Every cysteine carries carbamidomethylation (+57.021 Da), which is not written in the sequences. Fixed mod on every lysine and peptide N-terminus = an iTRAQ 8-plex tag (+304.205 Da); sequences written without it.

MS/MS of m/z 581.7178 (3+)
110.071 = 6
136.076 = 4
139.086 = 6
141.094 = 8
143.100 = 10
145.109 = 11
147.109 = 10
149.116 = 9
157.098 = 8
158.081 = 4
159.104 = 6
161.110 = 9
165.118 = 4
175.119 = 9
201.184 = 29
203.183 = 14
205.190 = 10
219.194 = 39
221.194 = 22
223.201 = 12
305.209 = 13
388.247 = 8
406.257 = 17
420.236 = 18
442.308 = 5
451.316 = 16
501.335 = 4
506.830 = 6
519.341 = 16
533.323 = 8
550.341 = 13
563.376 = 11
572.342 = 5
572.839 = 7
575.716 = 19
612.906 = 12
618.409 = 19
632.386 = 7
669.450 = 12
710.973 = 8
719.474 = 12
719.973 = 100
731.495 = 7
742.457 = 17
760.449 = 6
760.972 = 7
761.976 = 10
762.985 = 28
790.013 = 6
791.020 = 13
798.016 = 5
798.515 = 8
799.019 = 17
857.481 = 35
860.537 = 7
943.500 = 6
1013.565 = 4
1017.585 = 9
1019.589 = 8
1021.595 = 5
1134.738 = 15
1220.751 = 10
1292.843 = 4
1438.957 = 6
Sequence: TIVIEKK
How sure: high, 99%
Modified residues: only the fixed ones
Calculated monoisotopic mass: 1742.1434 Da
Bonds covered: 6 of 6
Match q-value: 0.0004
Observed mass: 1742.132 Da
Annotation: 305.209: tag ion | 406.257: b1 | 442.308: y2^2+ | 451.316: y1 | 501.335: b2-H2O | 506.830: y3^2+ | 519.341: b2 | 563.376: y4^2+ | 575.716: parent-H2O^3+ | 612.906: y5^2+ | 618.409: b3 | 669.450: y6^2+ | 731.495: b4 | 860.537: b5 | 1292.843: b6

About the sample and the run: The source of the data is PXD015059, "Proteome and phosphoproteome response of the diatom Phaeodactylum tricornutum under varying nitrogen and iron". The sample under study is from Phaeodactylum tricornutum. Recorded for this sample: material: cells. Proteins were digested with trypsin. Instrument: LTQ Orbitrap Velos.